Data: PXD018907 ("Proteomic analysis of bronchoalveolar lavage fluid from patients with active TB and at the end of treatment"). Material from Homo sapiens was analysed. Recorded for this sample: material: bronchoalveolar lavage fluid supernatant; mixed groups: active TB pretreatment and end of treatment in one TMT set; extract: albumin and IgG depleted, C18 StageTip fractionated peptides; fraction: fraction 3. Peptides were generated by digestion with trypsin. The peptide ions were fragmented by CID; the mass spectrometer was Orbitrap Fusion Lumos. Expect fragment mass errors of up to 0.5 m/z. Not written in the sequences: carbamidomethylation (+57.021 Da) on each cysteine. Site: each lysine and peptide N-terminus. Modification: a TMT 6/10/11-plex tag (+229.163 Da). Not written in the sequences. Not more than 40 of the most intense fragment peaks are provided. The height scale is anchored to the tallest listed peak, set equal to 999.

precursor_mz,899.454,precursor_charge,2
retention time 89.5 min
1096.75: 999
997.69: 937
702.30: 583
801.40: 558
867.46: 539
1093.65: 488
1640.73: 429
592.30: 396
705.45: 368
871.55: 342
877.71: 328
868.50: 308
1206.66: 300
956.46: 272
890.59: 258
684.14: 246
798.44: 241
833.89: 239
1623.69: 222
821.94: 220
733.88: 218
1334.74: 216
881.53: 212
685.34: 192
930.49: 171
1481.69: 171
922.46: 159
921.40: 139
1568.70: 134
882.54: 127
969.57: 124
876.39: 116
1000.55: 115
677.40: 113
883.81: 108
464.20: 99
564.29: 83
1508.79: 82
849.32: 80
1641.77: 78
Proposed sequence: SFQIYEVPWEDR (prob. 99%)
Mods: only the fixed ones; Chemical formula: C81[13C]4H121N18[15N]O24; Monoisotopic mass: 1796.8936 Da; Cleavages seen: 9 of 11; From protein: Cystatin-SA (CST2, P09228); Species: Homo sapiens; Precursor neutral mass: 1796.893 Da; Cleavage: one end was not made by the enzyme; Order not fixed by the main ion series: P8-E10
Fragment annotation:
464.20: b(2)+
564.29: a(3)+
592.30: b(3)+
677.40: a(4)+
702.30: y(5)+
705.45: b(4)+
801.40: y(6)+
890.59: precursor-H2O++
930.49: y(7)+
969.57: a(6)+
997.69: b(6)+
1093.65: y(8)+
1096.75: b(7)+
1206.66: y(9)+
1334.74: y(10)+
1481.69: y(11)+
1508.79: b(10)+
1623.69: b(11)+